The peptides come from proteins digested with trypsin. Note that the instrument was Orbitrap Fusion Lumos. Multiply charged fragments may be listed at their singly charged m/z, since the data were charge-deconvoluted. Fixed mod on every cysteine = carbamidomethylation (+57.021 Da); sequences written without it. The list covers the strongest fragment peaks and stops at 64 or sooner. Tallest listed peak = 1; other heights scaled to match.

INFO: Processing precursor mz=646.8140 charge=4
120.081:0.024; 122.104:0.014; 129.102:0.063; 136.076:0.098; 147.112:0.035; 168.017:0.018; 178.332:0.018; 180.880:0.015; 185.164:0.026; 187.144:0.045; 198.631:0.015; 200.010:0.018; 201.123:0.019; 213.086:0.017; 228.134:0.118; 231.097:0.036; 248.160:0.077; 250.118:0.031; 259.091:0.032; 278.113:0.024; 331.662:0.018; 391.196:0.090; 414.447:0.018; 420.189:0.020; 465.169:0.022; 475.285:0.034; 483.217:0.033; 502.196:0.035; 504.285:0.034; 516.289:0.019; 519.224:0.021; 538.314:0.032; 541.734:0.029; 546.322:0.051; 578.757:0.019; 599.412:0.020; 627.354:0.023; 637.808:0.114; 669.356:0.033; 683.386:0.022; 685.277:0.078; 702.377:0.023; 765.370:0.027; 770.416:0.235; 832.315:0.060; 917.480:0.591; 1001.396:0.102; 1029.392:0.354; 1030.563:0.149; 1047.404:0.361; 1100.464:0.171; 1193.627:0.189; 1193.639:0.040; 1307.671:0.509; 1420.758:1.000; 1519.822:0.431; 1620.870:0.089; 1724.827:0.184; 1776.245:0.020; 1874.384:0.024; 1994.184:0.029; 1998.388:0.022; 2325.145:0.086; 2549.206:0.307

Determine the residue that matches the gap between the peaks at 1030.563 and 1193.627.
gap=163.064; residue=tyrosine (Y); residue mass=163.063

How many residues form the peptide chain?
22 residues long.

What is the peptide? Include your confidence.
EENKSDM(ox)NTVLNYIFSHAQVTK
Confidence: 99%

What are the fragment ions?
120.081 immonium F | 129.102 y1-H2O | 136.076 immonium Y | 147.112 y1 | 201.123 internal-TV | 228.134 internal-LN | 231.097 a2 | 248.160 y2 | 250.118 internal-NY-CO | 259.091 b2 | 278.113 internal-NY | 391.196 internal-LNY | 475.285 y4 | 483.217 b4-H2O | 546.322 y5 | 683.386 y6 | 685.277 b6-H2O | 702.377 y12-NH3++ | 770.416 y7 | 832.315 b7-H2O | 917.480 y8 | 1030.563 y9 | 1047.404 b9-H2O | 1193.627 y10 | 1307.671 y11 | 1420.758 y12 | 1519.822 y13 | 1620.870 y14

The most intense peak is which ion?
The peak at m/z 1420.758 is the ion y12, which here means the last 12 residues (LNYIFSHAQVTK), charge 1+.